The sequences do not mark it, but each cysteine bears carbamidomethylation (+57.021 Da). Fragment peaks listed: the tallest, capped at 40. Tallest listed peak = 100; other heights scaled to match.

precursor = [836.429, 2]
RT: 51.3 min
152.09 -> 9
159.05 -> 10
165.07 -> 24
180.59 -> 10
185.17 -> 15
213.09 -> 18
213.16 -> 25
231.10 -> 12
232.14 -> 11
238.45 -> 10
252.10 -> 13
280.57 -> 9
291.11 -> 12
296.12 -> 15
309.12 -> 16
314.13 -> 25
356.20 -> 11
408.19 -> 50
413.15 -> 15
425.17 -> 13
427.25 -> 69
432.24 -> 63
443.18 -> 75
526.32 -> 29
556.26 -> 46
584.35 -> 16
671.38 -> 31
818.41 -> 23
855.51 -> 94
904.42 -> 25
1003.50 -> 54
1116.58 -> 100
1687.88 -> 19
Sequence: PDTEIIVTNAGEPSTK (0.90)
Mods: none; Elemental formula: C71H118N18O28; Theoretical neutral mass: 1670.8363 Da; Intensity explained: 50%; Backbone bonds with an ion: 7 of 15; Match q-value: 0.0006; Protein match: BcDNA.GH08860 (Tps1, Q9Y119); Location: 2-17; Organism: Drosophila melanogaster; Observed mass: 1670.843 Da; Stretches of unproven order: P1-D2, T8-E12, P13-K16
Annotated peaks:
* 1116.58 = y11
* 443.18 = b4
* 432.24 = y4
* 1003.50 = y10
* 556.26 = b5
* 904.42 = y9
* 314.13 = b3
* 213.16 = internal-IV
* 213.09 = b2
* 296.12 = b3-H2O
* 185.17 = internal-IV-CO
* 425.17 = b4-H2O
* 231.10 = internal-TE

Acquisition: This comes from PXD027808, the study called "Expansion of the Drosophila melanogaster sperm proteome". The sample under study is from Drosophila melanogaster. Sperm in LDS buffer with reducing agent, 1D SDS-PAGE, in-gel trypsin digestion; nano C18 EASY-spray column, 120 min acetonitrile gradient; Q Exactive, data-dependent Top 20 MS/MS. Recorded for this sample: strain: w1118; material: sperm from seminal vesicles; time: 7 days old; medium: cornmeal medium. Digestion of the proteins employed trypsin. The spectra were recorded on Q Exactive.